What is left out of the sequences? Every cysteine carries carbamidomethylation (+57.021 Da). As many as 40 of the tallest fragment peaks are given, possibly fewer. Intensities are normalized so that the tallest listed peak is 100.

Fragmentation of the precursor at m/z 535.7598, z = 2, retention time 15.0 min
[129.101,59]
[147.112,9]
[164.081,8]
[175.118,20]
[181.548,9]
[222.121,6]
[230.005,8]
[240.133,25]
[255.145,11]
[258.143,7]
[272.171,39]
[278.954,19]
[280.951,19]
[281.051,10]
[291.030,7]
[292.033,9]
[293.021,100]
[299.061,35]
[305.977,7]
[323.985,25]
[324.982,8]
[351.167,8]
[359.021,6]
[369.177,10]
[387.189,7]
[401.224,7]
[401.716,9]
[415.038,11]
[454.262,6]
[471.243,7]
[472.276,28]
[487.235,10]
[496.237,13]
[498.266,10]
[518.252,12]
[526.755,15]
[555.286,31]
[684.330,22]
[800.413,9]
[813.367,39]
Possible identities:
- EKEEGPEPR	almost certain
Error: +1.0 ppm
Cleavages seen: 7 of 8
Source protein: Synaptotagmin-like protein 1 (SYTL1, Q8IYJ3)
Location: 130-138
Residues whose order the peaks leave open: P6-E7
Interpreted peaks:
  175.118 y(1)
  240.133 b(2)-18
  255.145 y(2)-17
  258.143 b(2)
  272.171 y(2)
  369.177 b(3)-18
  387.189 b(3)
  471.243 y(8)^2
  498.266 y(4)
  526.755 precursor-18^2
  555.286 y(5)
  684.330 y(6)
  813.367 y(7)

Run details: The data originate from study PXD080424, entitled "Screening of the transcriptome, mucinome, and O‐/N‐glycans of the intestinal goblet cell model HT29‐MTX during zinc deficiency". The sample was sourced from Homo sapiens. Digestion enzyme: trypsin. The instrument in this experiment was Orbitrap Eclipse; ions were fragmented by HCD.